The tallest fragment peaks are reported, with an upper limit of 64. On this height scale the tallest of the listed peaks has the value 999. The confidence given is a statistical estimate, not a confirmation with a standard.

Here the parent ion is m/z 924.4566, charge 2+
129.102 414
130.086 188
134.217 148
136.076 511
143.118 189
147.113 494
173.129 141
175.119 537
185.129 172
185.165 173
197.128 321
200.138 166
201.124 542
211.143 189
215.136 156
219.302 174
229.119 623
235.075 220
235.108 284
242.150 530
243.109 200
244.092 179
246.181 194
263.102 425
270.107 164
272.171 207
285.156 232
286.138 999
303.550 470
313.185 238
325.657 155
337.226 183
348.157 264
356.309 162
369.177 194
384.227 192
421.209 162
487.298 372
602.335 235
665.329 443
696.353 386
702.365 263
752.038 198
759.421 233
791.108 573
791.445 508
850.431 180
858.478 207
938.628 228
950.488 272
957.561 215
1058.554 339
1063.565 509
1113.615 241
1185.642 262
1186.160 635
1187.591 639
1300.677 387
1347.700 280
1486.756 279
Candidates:
1. DFVDALEDQLEEVAVR	0.90
PTMs: none
Error: +2.0 ppm
Bonds covered: 6 of 15
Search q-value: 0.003
Organism: Bos taurus
Neutral mass: 1846.899 Da
Residues the ladder does not order: D1-F2, D4-A5, D8-V15
Fragment matches:
175.119  y1
235.108  a2
263.102  b2
1058.554  y9
1187.591  y10
1300.677  y11
1486.756  y13

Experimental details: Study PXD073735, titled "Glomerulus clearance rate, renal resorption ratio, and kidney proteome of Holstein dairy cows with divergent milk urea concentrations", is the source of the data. The origin of the sample is Bos taurus. Sample details: strain: German Holstein; material: kidney cortex and medulla; medium: total mixed ration, 15% crude protein. The proteins were cleaved with trypsin. The mass spectrometer used for acquisition was Q Exactive HF.